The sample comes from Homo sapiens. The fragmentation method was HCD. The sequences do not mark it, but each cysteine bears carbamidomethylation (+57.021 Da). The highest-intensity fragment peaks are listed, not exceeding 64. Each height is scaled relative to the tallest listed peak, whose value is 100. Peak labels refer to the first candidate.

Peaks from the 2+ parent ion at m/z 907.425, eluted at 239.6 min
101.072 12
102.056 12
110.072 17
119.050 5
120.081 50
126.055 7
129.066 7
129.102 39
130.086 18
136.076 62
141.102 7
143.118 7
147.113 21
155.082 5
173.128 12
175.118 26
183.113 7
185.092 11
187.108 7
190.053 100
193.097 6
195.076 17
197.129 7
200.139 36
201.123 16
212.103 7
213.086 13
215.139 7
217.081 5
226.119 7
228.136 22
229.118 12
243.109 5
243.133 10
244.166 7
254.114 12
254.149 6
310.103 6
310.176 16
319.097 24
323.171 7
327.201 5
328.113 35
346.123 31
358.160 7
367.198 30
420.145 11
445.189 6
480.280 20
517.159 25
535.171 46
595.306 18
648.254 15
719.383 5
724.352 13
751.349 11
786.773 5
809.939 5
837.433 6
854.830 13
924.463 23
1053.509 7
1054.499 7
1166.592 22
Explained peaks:
102.056 → imm E
129.102 → y1-H2O+
130.086 → y1-NH3+
136.076 → imm Y
147.113 → y1+
173.128 → internal SL-CO
183.113 → internal SL-H2O
190.053 → b1+
201.123 → internal SL
215.139 → internal LE-CO
217.081 → internal TD
229.118 → internal DI
243.133 → internal LE
310.176 → y2+
319.097 → b2+
328.113 → internal ETD-H2O
346.123 → internal ETD
358.160 → internal LED
367.198 → y3+
420.145 → b3+
445.189 → internal SLED
480.280 → y4+
517.159 → b4-H2O+
535.171 → b4+
595.306 → y5+
648.254 → b5+
724.352 → y6+
837.433 → y7+
924.463 → y8+
1053.509 → y9+
1166.592 → y10+
Candidates:
* [Acetyl]-M[Oxidation]ETDILESLEDLGYK (confidence 0.99)
Modified residues: acetylation on the N-terminus and oxidation on M1 | Molecular formula: C78H124N16O31S | Explained intensity: 64% | Bonds covered: 14 of 14 | Source protein: Protein FAM98A (FAM98A, Q8NCA5) | Protein positions: 6-20 | Species: Homo sapiens | Precursor neutral mass: 1812.835 Da